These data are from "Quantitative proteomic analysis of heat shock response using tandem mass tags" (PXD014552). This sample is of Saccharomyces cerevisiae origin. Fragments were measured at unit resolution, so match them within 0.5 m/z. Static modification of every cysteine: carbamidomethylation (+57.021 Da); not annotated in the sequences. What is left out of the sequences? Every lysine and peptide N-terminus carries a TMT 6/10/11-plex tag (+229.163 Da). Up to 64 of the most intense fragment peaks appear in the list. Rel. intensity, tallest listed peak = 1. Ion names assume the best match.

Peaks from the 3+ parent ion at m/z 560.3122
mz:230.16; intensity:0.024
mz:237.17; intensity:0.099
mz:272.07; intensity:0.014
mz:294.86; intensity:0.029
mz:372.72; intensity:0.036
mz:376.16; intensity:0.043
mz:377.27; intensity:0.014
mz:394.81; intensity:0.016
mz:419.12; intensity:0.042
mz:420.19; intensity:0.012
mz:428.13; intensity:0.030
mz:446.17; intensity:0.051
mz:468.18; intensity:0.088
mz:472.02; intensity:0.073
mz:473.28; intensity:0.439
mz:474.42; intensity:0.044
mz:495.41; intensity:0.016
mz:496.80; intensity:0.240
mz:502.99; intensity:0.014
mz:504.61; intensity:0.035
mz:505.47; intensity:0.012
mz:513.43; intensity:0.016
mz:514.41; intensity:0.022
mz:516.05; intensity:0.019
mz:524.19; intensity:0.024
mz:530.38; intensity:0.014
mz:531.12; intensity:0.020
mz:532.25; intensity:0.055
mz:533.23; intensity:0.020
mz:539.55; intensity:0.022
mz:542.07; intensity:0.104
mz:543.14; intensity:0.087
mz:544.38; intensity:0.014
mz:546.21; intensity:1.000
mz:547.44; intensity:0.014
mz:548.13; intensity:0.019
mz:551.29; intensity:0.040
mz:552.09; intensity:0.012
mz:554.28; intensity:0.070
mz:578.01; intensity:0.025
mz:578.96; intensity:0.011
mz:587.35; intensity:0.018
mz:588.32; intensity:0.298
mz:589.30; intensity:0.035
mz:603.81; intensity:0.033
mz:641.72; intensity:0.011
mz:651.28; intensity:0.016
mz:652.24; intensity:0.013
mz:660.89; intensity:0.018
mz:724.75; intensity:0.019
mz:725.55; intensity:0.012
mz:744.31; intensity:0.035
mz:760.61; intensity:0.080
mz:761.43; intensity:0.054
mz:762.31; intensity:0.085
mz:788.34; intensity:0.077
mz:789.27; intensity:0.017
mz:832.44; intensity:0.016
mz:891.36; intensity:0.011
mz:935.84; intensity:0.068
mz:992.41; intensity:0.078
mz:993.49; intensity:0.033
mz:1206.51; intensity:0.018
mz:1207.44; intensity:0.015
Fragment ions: {"237.17": "y(2)^2", "294.86": "y(3)^2", "372.72": "y(5)^2", "376.16": "y(1)", "377.27": "y(1) isotope", "446.17": "y(6)^2", "468.18": "b(6)^2", "473.28": "y(2)", "474.42": "y(2) isotope", "496.80": "b(7)^2", "546.21": "b(3) or b(8)^2", "554.28": "p-H2O^3", "588.32": "y(3)", "589.30": "y(3) isotope", "603.81": "b(9)^2", "744.31": "y(5)", "788.34": "b(5)", "789.27": "b(5) isotope", "992.41": "b(7)", "993.49": "b(7) isotope", "1206.51": "b(9)", "1207.44": "b(9) isotope"}
Top hit: GVCEIFGVDPK
Assignment confidence: 0.99
Chemical formula: C70[13C]8H125N15[15N]2O21S
Calculated monoisotopic mass: 1677.9166 Da
Matched intensity: 69%
Organism: Saccharomyces cerevisiae
Precursor neutral mass: 1677.915 Da